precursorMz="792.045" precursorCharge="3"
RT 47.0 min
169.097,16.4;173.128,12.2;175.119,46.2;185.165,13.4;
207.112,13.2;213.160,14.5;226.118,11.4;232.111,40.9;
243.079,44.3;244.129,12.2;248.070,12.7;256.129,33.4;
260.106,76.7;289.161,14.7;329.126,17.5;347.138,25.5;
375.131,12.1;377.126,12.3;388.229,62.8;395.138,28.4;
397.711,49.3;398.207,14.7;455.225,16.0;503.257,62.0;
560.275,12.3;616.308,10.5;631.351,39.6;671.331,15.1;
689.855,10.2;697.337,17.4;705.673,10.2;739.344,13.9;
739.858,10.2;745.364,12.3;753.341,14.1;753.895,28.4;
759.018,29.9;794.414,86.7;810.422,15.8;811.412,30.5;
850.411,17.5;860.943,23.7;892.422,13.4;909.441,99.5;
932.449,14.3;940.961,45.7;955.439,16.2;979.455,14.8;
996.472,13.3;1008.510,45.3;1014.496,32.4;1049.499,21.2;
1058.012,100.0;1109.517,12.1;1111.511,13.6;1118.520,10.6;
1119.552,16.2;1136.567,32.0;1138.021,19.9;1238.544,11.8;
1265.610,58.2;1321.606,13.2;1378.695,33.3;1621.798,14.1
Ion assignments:
| m/z | ion |
|---|---|
| 175.12 | y1 |
| 289.16 | y2 |
| 388.23 | y3 |
| 503.26 | y4 |
| 631.35 | y5 |
| 794.41 | y6 |
| 397.71 | y6 2+ |
| 909.44 | y7 |
| 455.23 | y7 2+ |
| 1008.51 | y8 |
| 1136.57 | y9 |
| 1265.61 | y10 |
| 1378.70 | y11 |
| 689.86 | y11 2+ |
| 753.90 | y12 2+ |
| 811.41 | y13 2+ |
| 860.94 | y14 2+ |
| 940.96 | y15 2+ |
| 1014.50 | y16 2+ |
| 1058.01 | y17 2+ |
| 705.67 | y17 3+ |
| 1138.02 | y18 2+ |
| 759.02 | y18 3+ |
| 260.11 | b2 |
| 347.14 | b3 |
| 1109.52 | b9 |
| 1238.54 | b10 |
| 892.42 | y7-NH3 |
| 560.28 | y9-NH3 2+ |
| 932.45 | y15-NH3 2+ |
| 1049.50 | y17-NH3 2+ |
| 329.13 | b3-H2O |
| 232.11 | a2 |
| 244.13 | internal DK |
| 248.07 | internal C[Carbamidomethyl]S |
| 375.13 | internal C[Carbamidomethyl]VD |
| 377.13 | internal C[Carbamidomethyl]SF-H2O |
| 395.14 | internal C[Carbamidomethyl]SF |
Peptide matches: {"VC[Carbamidomethyl]SFC[Carbamidomethyl]VDKIEQVDYKDVNR": "confident"}
Elemental formula: C101H160N28O34S2
Theoretical neutral mass: 2373.1093 Da
Backbone bonds with an ion: 18 of 18
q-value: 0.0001
Source protein: Small ribosomal subunit protein bS18 (rpsR, Q2RM70)
Species: Moorella thermoacetica
Order taken from the database: none

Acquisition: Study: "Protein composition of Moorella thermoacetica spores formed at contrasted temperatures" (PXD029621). Sample: Moorella thermoacetica ATCC 39073. Sample conditions: strain: ATCC 39073; material: spores; treatment: sporulation at 55 °C; medium: meat liver agar; extract: total spore protein extract. enzyme=trypsin. The peptide ions were fragmented by HCD; the mass spectrometer was Exactive Plus.